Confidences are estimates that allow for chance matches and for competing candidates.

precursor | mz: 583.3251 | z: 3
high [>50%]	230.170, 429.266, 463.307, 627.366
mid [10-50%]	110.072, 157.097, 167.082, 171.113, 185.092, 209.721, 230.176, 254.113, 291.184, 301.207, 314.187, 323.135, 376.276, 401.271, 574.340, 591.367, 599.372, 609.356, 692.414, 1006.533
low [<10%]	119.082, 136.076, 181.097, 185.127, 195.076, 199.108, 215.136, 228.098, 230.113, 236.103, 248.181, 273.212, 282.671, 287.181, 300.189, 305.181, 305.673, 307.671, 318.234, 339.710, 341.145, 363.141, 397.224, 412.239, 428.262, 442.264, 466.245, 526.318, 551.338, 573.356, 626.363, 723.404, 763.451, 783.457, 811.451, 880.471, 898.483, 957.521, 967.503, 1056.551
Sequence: (+229.16)-AQPTPSSSATQSK(+229.16)
ID confidence: 0.99
Next best: -
PTMs: a TMT 6/10/11-plex tag on the N-terminus and a TMT 6/10/11-plex tag on K13 | Monoisotopic mass: 1746.9518 Da | Precursor error: +1.0 ppm | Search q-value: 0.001 | Protein: WD repeat-containing protein 5 (WDR5, P61964) | Organism: Homo sapiens | Observed mass: 1746.953 Da | Order not shown by the fragments: P5-S6
Ions assigned:
ion	m/z
b2	429.266
b4	627.366
y2	463.307
tag ion	230.170
y1	376.276
y4	692.414
b1	301.207
y3	591.367
a4	599.372
y3-NH3	574.340
internal-PS	185.092
a2	401.271
b4-H2O	609.356
internal-PS-CO	157.097
y8-H2O	1006.533
internal-PS-H2O	167.082
internal-PT-CO	171.113
b8-H2O	967.503
a1	273.212
b6	811.451
b3	526.318
y3-H2O	573.356
y3-H2O^2	287.181
internal-PT	199.108
y5	763.451
b7-H2O	880.471
b2-NH3	412.239
internal-TQ	230.113
b9	1056.551
b7	898.483
internal-PT-H2O	181.097
a6	783.457

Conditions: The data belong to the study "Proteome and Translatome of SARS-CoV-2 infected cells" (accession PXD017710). Source species: Homo sapiens. Methanol/chloroform precipitation, urea lysis, LysC/trypsin digestion, C18 SepPak desalting, TMT labelling, pooling, high-pH reversed-phase fractionation (8 fractions); Q Exactive HF. Enzyme used for proteolysis: trypsin. Acquired on Q Exactive HF with HCD.